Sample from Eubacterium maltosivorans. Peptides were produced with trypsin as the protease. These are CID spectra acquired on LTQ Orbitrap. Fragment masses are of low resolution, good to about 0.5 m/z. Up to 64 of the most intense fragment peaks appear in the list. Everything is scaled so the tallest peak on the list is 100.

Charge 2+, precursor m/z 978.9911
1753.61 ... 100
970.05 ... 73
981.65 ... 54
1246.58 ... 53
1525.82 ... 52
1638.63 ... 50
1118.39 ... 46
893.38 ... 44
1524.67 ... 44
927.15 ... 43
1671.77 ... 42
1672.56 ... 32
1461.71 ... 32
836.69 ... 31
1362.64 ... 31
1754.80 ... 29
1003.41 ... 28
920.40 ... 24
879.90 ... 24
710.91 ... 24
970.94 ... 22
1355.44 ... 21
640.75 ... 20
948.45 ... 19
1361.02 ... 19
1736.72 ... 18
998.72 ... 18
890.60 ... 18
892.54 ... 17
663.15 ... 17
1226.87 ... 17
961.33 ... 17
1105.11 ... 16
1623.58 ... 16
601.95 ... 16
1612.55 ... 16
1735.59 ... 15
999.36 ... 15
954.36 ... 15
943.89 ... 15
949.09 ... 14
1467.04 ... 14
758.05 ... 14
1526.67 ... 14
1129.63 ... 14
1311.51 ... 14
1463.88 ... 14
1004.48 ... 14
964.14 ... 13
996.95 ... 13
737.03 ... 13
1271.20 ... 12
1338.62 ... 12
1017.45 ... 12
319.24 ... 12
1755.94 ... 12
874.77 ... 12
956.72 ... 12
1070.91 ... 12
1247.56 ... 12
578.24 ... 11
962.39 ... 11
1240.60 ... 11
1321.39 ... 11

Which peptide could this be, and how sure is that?
ATLFYDKDC(pam)NLGLLDGK
Est. probability: 0.99
Close rivals: none close

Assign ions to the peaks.
y3 (319.24), b5-H2O (578.24), y14^2 (836.69), y15^2 (893.38), b8 (954.36), precursor-H2O^2 (970.05), y9 (1003.41), y9 isotope (1004.48), y10 (1118.39), y11 (1246.58), y11 isotope (1247.56), b11-NH3 (1338.62), b11 (1355.44), y13 (1524.67), b13 (1525.82), b13 isotope (1526.67), b14 (1638.63), y14 (1671.77), b15-H2O (1735.59), b15-NH3 (1736.72), b15 (1753.61), b15 isotope (1754.80)

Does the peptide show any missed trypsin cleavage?
1, after K7.